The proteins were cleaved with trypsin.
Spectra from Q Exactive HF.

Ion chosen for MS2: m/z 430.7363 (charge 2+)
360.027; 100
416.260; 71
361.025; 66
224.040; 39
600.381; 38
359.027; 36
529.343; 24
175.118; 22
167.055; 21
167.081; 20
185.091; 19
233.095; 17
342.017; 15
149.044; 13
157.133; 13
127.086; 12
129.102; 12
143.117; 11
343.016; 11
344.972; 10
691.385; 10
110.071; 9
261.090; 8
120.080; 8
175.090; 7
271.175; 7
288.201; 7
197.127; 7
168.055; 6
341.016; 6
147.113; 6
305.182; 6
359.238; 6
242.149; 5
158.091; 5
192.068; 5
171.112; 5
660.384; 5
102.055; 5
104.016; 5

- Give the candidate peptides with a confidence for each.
  EMALGALR 90%; or EMAIGALR 10%
I/L variants: identical fragment masses.

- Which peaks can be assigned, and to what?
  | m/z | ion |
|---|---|
| 175.118 | y1 |
| 288.201 | y2 |
| 359.238 | y3 |
| 416.260 | y4 |
| 529.343 | y5 |
| 600.381 | y6 |
| 261.090 | b2 |
| 158.091 | y1-17 |
| 271.175 | y2-17 |
| 102.055 | a1 |
| 233.095 | a2 |
| 242.149 | internal ALG |

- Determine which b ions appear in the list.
  b2.

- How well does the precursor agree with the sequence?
  The error is -0.6 ppm relative to the theoretical m/z of 430.7366.

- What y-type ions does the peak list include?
  y1, y2, y3, y4, y5 and y6.

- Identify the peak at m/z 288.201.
  The identity of the m/z 288.201 peak is y2: the last 2 residues (LR), charge 1+.